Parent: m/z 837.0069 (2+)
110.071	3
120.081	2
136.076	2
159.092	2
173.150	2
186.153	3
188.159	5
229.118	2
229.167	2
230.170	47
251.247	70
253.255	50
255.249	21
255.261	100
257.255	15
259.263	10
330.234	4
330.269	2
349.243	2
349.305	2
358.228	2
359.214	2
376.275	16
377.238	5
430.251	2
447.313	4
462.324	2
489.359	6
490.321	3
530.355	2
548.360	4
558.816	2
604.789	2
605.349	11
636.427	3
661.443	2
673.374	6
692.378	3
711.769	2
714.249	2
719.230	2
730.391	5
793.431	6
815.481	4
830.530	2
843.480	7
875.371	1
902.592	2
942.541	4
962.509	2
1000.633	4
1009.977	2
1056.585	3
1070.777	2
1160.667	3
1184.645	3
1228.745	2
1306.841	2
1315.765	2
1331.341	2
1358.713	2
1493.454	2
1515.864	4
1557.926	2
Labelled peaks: 376.275 (y(1)); 489.359 (y(2)); 830.530 (y(5)); 1000.633 (y(7)); 1228.745 (y(9)); 1315.765 (y(10)); 358.228 (b(1)); 673.374 (b(4)); 730.391 (b(5)); 843.480 (b(6)); 942.541 (b(7)); 1056.585 (b(8)); 1184.645 (b(9)); 330.234 (a(1)); 530.355 (a(3)); 815.481 (a(6)); 230.170 (tag ion)
What it could be:
1) [+229.1629]-QSLDGLVNQLK[+229.1629] (0.90)
Modifications: a TMT 6/10/11-plex tag on the N-terminus and a TMT 6/10/11-plex tag on K11 | Formula: C68[13C]8H131N17[15N]2O22 | Calculated monoisotopic mass: 1671.9925 Da | Precursor mass error: +4.0 ppm | Intensity explained: 24% | Cleavages seen: 9 of 10 | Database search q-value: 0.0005 | From protein: Dynein heavy chain 1, cytosolic (MGAL_10B092103, A0A8B6BSM2) | Position in protein: 1250-1260 | Organism: Mytilus galloprovincialis | Observed mass: 1671.999 Da | Order not shown by the fragments: L3-D4
Probable co-eluting peptide: [+229.1629]-FLDSTPVK[+229.1629]QEELLTAK[+229.1629] (3+, m/z 836.17): 447.313 (y(2)); 490.321 (b(2)); 548.360 (y(3)); 605.349 (b(3)); 661.443 (y(4)); 692.378 (b(4)); 793.431 (b(5)); 1160.667 (y(8))

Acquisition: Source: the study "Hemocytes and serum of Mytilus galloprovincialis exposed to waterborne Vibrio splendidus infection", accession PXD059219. The sample was taken from Mytilus galloprovincialis. The sample: run type: fraction series; material: hemocytes; tmt mix: 5 control and 5 Vibrio splendidus infected pools; fraction: high pH fraction 6. Cleaved with trypsin. Instrument | LTQ Orbitrap Elite.